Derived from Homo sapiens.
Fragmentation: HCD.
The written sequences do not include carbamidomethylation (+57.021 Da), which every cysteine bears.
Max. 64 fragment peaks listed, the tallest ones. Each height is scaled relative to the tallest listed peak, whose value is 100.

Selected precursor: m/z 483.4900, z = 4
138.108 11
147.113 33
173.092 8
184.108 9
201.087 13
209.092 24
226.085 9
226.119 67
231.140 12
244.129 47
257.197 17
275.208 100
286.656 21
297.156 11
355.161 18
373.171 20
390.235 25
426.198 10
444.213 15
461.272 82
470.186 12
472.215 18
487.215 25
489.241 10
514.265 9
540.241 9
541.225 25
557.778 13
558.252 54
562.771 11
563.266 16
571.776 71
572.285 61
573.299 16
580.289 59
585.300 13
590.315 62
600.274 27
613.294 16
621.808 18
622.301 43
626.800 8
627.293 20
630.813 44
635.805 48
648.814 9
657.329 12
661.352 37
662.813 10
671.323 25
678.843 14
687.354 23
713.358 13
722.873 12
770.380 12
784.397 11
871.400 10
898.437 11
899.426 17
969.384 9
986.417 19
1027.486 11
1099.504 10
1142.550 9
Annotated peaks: 147.113 y1 +K, 275.208 y2 +K, 138.108 y2²⁺, 390.235 y3 +D, 461.272 y4 +A, 231.140 y4²⁺, 590.315 y5 +E, 661.352 y6 +A, 573.299 y10²⁺, 630.813 y11²⁺ +D, 687.354 y12²⁺ +L, 722.873 y13²⁺ +A, 244.129 b2 +DK, 373.171 b3 +E, 487.215 b4 +N, 558.252 b5 +A, 1142.550 b10, 571.776 b10²⁺, 635.805 b11²⁺ +Q, 257.197 y2-H2O, 286.656 y5-H2O²⁺, 621.808 y11-H2O²⁺, 622.301 y11-NH3²⁺, 678.843 y12-NH3²⁺, 226.119 b2-H2O, 355.161 b3-H2O, 470.186 b4-NH3, 540.241 b5-H2O, 541.225 b5-NH3, 562.771 b10-H2O²⁺, 563.266 b10-NH3²⁺, 626.800 b11-H2O²⁺, 627.293 b11-NH3²⁺, 662.813 b12-NH3²⁺, 173.092 internal AE-CO, 201.087 internal AE, 472.215 internal DRAE
Rank 1: DKENALDRAEQAEADKK
Certainty: 0.50
Not ruled out: DKENAIDRAEQAEADKK (0.50)